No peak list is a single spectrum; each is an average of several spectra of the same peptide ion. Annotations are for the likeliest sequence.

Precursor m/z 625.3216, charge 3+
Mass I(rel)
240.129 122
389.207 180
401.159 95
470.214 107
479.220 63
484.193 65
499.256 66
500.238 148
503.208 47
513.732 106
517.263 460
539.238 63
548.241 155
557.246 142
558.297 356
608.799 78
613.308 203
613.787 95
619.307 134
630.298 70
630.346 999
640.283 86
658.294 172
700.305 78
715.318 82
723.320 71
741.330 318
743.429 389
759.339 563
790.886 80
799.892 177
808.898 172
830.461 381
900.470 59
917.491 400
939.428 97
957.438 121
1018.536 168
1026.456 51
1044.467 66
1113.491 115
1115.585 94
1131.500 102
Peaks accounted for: 389.207 y3 +NQK, 517.263 y4 +Q, 630.346 y5 +L, 743.429 y6 +L, 830.461 y7 +S, 917.491 y8 +S, 1018.536 y9 +T, 1115.585 y10 +P, 558.297 y10(2+), 808.898 y15(2+), 658.294 b6, 759.339 b7 +T, 957.438 b9 +PT, 479.220 b9(2+), 1044.467 b10 +S, 1131.500 b11 +S, 499.256 y4-H2O, 500.238 y4-NH3, 900.470 y8-NH3, 799.892 y15-H2O(2+), 240.129 b2-H2O, 640.283 b6-H2O, 741.330 b7-H2O, 939.428 b9-H2O, 470.214 b9-H2O(2+), 1026.456 b10-H2O, 513.732 b10-H2O(2+), 1113.491 b11-H2O, 557.246 b11-H2O(2+), 613.787 b12-H2O(2+), 630.298 a6, 619.307 p-H2O(3+), 401.159 internal-PSTD
Best match: EKPSTDTPTSSLLQNQK (secure)
Chemical formula: C78H132N22O31
Calculated monoisotopic mass: 1872.9429 Da
Cleavages seen: 10 of 16
Order not fixed by the main ion series: E1-K2, P3-D6, N15-K17

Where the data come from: Material from Zea mays was analysed. Fragmentation type: CID.